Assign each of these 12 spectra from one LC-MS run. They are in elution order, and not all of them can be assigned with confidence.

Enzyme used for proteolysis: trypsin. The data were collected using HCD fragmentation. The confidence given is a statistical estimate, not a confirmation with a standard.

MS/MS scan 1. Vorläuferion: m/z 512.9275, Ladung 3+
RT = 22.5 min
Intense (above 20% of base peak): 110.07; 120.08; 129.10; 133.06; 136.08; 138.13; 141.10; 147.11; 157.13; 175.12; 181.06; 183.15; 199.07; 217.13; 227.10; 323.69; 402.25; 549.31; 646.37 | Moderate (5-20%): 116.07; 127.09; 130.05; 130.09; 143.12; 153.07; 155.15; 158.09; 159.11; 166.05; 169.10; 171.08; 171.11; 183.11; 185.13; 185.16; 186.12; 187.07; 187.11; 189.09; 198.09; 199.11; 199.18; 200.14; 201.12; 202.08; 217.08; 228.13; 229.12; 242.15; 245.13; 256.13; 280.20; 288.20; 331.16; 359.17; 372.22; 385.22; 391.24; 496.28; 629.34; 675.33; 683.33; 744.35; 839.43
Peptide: [Carbamidomethyl]-KSVSSESEPFNLR [about even, 50%] or K[Carbamidomethyl]SVSSESEPFNLR [less likely, 35%] or anything else [less likely, 15%]
Fragment matches (first sequence):
m/z 175.12: y1
m/z 288.20: y2
m/z 402.25: y3
m/z 549.31: y4
m/z 646.37: y5
m/z 323.69: y5++
m/z 186.12: b1
m/z 372.22: b3
m/z 675.33: b6
m/z 158.09: y1-NH3
m/z 385.22: y3-NH3
m/z 629.34: y5-NH3
m/z 256.13: b2-NH3
m/z 744.35: b7-H2O
m/z 359.17: int. PFN
m/z 120.08: imm(F)

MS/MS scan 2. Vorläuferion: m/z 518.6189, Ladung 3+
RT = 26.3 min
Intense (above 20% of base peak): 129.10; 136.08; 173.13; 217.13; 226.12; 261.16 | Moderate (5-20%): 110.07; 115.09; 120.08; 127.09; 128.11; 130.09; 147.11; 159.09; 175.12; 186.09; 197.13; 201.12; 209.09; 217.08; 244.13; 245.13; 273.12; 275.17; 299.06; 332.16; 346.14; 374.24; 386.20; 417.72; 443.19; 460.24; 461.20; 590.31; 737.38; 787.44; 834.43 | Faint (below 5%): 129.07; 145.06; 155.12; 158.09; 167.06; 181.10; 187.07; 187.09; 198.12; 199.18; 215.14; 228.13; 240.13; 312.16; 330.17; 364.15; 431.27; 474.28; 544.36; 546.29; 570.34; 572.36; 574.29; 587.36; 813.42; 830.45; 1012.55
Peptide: LSGQIPQGGELQK[Carbamyl]R [about even, 40%] or anything else [about even, 60%]
Fragment matches:
m/z 175.12: y1
m/z 474.28: y3
m/z 587.36: y4
m/z 830.45: y7
m/z 201.12: b2
m/z 386.20: b4
m/z 158.09: y1-NH3
m/z 570.34: y4-NH3
m/z 813.42: y7-NH3
m/z 240.13: b3-H2O
m/z 173.13: a2
m/z 273.12: int. SGQ

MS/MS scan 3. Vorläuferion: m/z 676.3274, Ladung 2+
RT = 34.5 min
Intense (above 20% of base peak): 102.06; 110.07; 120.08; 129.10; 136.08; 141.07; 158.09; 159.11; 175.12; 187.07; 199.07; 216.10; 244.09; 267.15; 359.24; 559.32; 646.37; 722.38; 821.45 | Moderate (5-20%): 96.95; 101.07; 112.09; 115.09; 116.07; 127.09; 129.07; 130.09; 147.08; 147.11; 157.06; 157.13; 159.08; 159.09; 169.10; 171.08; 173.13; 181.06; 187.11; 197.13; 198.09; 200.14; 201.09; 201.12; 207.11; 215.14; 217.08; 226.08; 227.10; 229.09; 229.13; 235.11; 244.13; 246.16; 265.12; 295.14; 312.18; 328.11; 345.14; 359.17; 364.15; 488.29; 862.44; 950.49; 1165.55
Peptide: ADTNEVYAELAR [almost certain, 99%]
Monoisotopic mass: 1350.6416 Da | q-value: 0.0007 | Order not shown by the fragments: A1-D2, T3-N4
Fragment matches:
m/z 175.12: y1
m/z 246.16: y2
m/z 359.24: y3
m/z 488.29: y4
m/z 559.32: y5
m/z 722.38: y6
m/z 821.45: y7
m/z 950.49: y8
m/z 187.07: b2
m/z 158.09: y1-NH3
m/z 159.08: a2
m/z 345.14: int. TNE
m/z 364.15: int. YAE
m/z 102.06: imm(E)
m/z 112.09: imm(R-NH3)
m/z 136.08: imm(Y)

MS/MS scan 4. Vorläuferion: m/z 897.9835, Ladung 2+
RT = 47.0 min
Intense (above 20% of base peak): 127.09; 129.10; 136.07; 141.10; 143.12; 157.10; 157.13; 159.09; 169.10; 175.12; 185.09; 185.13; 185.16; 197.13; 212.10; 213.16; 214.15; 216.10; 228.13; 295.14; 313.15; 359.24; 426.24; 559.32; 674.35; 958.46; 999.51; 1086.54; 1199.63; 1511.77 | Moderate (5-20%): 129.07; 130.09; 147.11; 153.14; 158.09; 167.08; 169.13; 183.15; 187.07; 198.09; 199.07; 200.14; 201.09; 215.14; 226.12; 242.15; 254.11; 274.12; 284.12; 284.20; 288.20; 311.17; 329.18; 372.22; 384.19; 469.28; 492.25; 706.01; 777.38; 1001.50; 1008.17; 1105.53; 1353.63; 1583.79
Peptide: IVAPSQISPVEDAEALR [almost certain, 99%]
Monoisotopic mass: 1793.9523 Da | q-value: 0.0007 | Order not shown by the fragments: I1-V2, P4-Q6, P9-E11, A13-E14
Fragment matches:
m/z 175.12: y1
m/z 288.20: y2
m/z 359.24: y3
m/z 559.32: y5
m/z 674.35: y6
m/z 999.51: y9
m/z 1086.54: y10
m/z 1199.63: y11
m/z 1511.77: y14
m/z 213.16: b2
m/z 284.20: b3
m/z 158.09: y1-NH3
m/z 185.16: a2
m/z 295.14: int. PSQ-H2O
m/z 311.17: int. SQI-H2O
m/z 313.15: int. PSQ
m/z 329.18: int. SQI
m/z 384.19: int. APSQ
m/z 426.24: int. PSQI

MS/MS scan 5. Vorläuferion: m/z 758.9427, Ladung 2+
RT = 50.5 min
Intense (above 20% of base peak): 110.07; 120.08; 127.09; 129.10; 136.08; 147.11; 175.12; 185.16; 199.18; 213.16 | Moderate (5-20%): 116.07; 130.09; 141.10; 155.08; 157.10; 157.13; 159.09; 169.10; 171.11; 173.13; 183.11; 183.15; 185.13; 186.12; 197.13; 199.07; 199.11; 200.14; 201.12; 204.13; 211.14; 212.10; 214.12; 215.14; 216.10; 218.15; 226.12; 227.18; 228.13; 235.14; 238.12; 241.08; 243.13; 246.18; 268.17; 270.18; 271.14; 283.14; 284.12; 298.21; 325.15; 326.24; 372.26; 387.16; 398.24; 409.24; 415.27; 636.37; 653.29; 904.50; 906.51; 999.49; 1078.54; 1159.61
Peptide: VIILGDGNVAGVYVK [almost certain, 99%]
Monoisotopic mass: 1515.8661 Da | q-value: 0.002 | Order not shown by the fragments: V1-I2, G5-D6, G7-V9, A10-V12
Fragment matches:
m/z 147.11: y1
m/z 246.18: y2
m/z 409.24: y3
m/z 636.37: y6
m/z 906.51: y9
m/z 1078.54: y11
m/z 213.16: b2
m/z 326.24: b3
m/z 129.10: y1-H2O
m/z 130.09: y1-NH3
m/z 185.16: a2
m/z 228.13: int. VAG
m/z 136.08: imm(Y)

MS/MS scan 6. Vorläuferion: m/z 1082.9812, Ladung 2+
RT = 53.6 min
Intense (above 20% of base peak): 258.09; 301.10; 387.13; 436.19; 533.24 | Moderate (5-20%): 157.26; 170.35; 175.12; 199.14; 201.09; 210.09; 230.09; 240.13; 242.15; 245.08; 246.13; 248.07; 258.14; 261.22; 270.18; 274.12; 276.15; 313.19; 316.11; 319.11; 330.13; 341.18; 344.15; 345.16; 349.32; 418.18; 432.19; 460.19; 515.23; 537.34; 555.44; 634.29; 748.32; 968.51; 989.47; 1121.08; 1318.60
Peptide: ASC[Carbamidomethyl]LADEVAEEIQNTPC[Carbamidomethyl]EK at M+1 [almost certain, 99%]
Monoisotopic mass: 2162.9460 Da | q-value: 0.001 | Order not shown by the fragments: A1-C3, A5-V8, A9-E11, I12-Q13, E18-K19
Fragment matches:
m/z 276.15: y2
m/z 436.19: y3
m/z 533.24: y4
m/z 634.29: y5
m/z 748.32: y6
m/z 989.47: y8
m/z 1318.60: y11
m/z 319.11: b3
m/z 432.19: b4
m/z 258.14: y2-H2O
m/z 418.18: y3-H2O
m/z 515.23: y4-H2O
m/z 301.10: b3-H2O
m/z 201.09: int. AE
m/z 230.09: int. PC[Carbamidomethyl]-CO
m/z 242.15: int. IQ
m/z 245.08: int. DE
m/z 246.13: int. C[Carbamidomethyl]L-CO
m/z 248.07: int. SC[Carbamidomethyl]
m/z 258.09: int. PC[Carbamidomethyl]
m/z 274.12: int. C[Carbamidomethyl]L
m/z 316.11: int. ADE
m/z 330.13: int. AEE
m/z 344.15: int. DEV
m/z 345.16: int. C[Carbamidomethyl]LA
m/z 387.13: int. PC[Carbamidomethyl]E
m/z 460.19: int. C[Carbamidomethyl]LAD

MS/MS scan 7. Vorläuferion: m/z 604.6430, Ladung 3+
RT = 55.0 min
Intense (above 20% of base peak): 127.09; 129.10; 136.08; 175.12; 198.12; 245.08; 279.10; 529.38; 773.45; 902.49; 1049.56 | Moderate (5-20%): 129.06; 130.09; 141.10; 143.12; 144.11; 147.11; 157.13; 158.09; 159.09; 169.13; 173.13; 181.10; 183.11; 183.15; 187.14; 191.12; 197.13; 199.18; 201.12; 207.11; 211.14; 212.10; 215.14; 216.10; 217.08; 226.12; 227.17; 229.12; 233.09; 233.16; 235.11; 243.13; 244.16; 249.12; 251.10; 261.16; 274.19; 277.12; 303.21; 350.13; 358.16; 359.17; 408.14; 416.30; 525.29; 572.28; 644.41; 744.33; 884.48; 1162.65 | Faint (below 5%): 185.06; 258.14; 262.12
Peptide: K[Carbamyl]AYDELFEEDLLKR [about even, 50%] or [Carbamyl]-KAYDELFEEDLLKR [less likely, 5%] or anything else [about even, 45%]
Fragment matches (first sequence):
m/z 175.12: y1
m/z 303.21: y2
m/z 416.30: y3
m/z 529.38: y4
m/z 644.41: y5
m/z 773.45: y6
m/z 902.49: y7
m/z 1049.56: y8
m/z 525.29: y8++
m/z 1162.65: y9
m/z 158.09: y1-NH3
m/z 884.48: y7-H2O
m/z 226.12: b2-NH3
m/z 144.11: a1
m/z 350.13: int. AYD
m/z 358.16: int. DEL
m/z 408.14: int. YDE
m/z 136.08: imm(Y)

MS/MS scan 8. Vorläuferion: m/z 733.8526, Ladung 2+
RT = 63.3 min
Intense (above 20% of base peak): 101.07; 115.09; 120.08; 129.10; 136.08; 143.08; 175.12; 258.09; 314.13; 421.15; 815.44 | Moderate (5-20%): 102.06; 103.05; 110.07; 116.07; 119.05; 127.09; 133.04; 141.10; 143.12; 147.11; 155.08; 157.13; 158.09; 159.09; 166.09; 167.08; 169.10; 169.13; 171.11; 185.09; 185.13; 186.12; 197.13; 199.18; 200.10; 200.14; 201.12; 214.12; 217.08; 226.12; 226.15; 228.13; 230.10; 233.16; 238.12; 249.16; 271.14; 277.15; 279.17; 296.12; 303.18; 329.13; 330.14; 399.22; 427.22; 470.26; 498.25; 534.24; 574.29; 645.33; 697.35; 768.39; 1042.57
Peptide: AAQPSEIAPC[Carbamidomethyl]YLF [more likely than not, 75%] or anything else [less likely, 25%]
Fragment matches:
m/z 166.09: y1
m/z 279.17: y2
m/z 143.08: b2
m/z 271.14: b3
m/z 697.35: b7
m/z 768.39: b8
m/z 115.09: a2
m/z 296.12: int. PSE-H2O
m/z 314.13: int. PSE
m/z 329.13: int. APC[Carbamidomethyl]
m/z 421.15: int. PC[Carbamidomethyl]Y
m/z 427.22: int. PSEI
m/z 498.25: int. PSEIA
m/z 534.24: int. PC[Carbamidomethyl]YL
m/z 101.07: imm(Q)
m/z 102.06: imm(E)
m/z 120.08: imm(F)
m/z 133.04: imm(C(cam))
m/z 136.08: imm(Y)

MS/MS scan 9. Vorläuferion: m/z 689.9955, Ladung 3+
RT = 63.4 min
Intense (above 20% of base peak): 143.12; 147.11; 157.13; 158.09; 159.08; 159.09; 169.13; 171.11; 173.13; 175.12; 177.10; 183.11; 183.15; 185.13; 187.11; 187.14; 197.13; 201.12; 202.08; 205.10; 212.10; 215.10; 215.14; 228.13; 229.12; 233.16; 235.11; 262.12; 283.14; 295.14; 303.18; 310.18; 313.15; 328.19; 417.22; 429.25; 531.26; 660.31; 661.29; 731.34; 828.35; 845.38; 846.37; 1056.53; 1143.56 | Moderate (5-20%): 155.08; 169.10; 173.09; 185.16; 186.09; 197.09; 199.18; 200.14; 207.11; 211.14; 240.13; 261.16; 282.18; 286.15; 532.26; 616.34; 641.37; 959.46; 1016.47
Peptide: ASSNLDLFGFGIN[Deamidated]AENNQR [highly likely, 90%]
Monoisotopic mass: 2066.9657 Da | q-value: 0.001 | Order not shown by the fragments: A1-S2, S3-F10, G11-I12
Fragment matches:
m/z 175.12: y1
m/z 303.18: y2
m/z 417.22: y3
m/z 531.26: y4
m/z 660.31: y5
m/z 731.34: y6
m/z 846.37: y7
m/z 1016.47: y9
m/z 159.08: b2
m/z 158.09: y1-NH3
m/z 286.15: y2-NH3
m/z 828.35: y7-H2O
m/z 262.12: int. GFG

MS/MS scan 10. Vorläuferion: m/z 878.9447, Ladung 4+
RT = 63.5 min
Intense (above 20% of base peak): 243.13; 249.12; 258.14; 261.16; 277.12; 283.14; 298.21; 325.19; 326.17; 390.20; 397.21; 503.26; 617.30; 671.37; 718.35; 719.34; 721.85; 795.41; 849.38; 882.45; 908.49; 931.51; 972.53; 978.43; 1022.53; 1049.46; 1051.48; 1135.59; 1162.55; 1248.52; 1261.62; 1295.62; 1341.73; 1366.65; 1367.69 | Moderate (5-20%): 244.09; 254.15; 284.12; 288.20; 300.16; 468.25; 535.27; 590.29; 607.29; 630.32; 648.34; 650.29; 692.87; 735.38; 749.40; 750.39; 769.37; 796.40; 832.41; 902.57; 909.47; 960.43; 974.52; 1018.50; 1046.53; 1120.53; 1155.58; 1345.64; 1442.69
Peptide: KFGVTDFINPKDHEK[Carbamyl]PVQQVIAEMTNGGVDR [less likely, 25%] or KFGVTDFINPK[Carbamyl]DHEKPVQQVIAEMTNGGVDR [less likely, 10%] or anything else [more likely than not, 65%]
Fragment matches (first sequence):
m/z 503.26: y5
m/z 617.30: y6
m/z 718.35: y7
m/z 849.38: y8
m/z 978.43: y9
m/z 1049.46: y10
m/z 1162.55: y11
m/z 1261.62: y12
m/z 648.34: b6
m/z 795.41: b7
m/z 908.49: b8
m/z 1022.53: b9
m/z 750.39: b13++
m/z 960.43: y9-H2O
m/z 630.32: b6-H2O
m/z 258.14: int. GVT
m/z 325.19: int. INP

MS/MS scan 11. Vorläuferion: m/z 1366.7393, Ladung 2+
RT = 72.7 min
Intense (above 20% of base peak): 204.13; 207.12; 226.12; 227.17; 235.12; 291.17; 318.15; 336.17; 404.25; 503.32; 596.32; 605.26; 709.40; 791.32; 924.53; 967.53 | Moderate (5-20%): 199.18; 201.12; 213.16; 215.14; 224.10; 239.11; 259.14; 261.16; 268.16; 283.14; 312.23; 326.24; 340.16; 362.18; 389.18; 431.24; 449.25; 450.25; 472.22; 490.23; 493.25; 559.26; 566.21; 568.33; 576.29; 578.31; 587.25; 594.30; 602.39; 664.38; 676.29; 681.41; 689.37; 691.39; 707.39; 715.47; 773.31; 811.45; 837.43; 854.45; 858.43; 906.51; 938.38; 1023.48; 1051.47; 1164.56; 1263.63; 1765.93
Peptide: SK[Carbamyl]PHTLFLPQYTDADFILVVLSGK [more likely than not, 80%] or [Carbamyl]-SKPHTLFLPQYTDADFILVVLSGK [less likely, 5%] or [Carbamyl]-SKPHTIFLPQYTDADFILVVLSGK [less likely, 5%]
Fragment matches (first sequence):
m/z 204.13: y2
m/z 291.17: y3
m/z 404.25: y4
m/z 503.32: y5
m/z 602.39: y6
m/z 715.47: y7
m/z 689.37: y13++
m/z 1765.93: y16
m/z 259.14: b2
m/z 493.25: b4
m/z 594.30: b5
m/z 707.39: b6
m/z 854.45: b7
m/z 967.53: b8
m/z 576.29: b5-H2O
m/z 837.43: b7-NH3
m/z 312.23: int. LVV
m/z 318.15: int. PHT-H2O
m/z 326.24: int. ILV
m/z 336.17: int. PHT
m/z 389.18: int. PQY
m/z 449.25: int. PHTL
m/z 490.23: int. PQYT
m/z 596.32: int. PHTLF
m/z 605.26: int. PQYTD
m/z 676.29: int. PQYTDA
m/z 709.40: int. PHTLFL

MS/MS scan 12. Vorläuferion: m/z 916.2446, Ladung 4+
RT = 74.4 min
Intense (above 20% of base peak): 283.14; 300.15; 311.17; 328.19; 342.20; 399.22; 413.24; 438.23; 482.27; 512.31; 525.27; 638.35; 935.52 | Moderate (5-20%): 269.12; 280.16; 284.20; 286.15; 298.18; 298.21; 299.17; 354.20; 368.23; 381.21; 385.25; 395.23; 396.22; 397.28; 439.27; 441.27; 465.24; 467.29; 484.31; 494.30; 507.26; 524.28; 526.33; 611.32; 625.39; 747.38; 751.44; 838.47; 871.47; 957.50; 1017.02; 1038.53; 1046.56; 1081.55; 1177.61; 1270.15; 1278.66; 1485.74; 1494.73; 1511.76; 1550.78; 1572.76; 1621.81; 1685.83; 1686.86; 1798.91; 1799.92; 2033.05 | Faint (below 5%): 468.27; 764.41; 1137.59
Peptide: VLDLAIPVNRPGQLQSFLLSGTQN[Deamidated]QPSFLSGFSK at M+2 [less likely, 20%] or VLDLAIPVN[Deamidated]RPGQLQSFLLSGTQNQPSFLSGFSK at M+2 [less likely, 15%] or VLDLAIPVNRPGQLQSFLLSGTQNQPSFLSGFSK at M+3 [less likely, 10%] or VLDLAIPVNRPGQLQSFLLSGTQ[Deamidated]NQPSFLSGFSK at M+2 [less likely, 5%] or anything else [about even, 50%]
Fragment matches (first sequence):
m/z 381.21: y3
m/z 438.23: y4
m/z 525.27: y5
m/z 638.35: y6
m/z 328.19: b3
m/z 441.27: b4
m/z 512.31: b5
m/z 625.39: b6
m/z 507.26: y5-H2O
m/z 494.30: b5-H2O
m/z 484.31: a5
m/z 283.14: int. PGQ
m/z 298.21: int. LAI
m/z 299.17: int. GQL
m/z 300.15: int. DLA
m/z 311.17: int. PVN
m/z 342.20: int. LDL
m/z 413.24: int. LDLA
m/z 524.28: int. PGQLQ
m/z 611.32: int. PGQLQS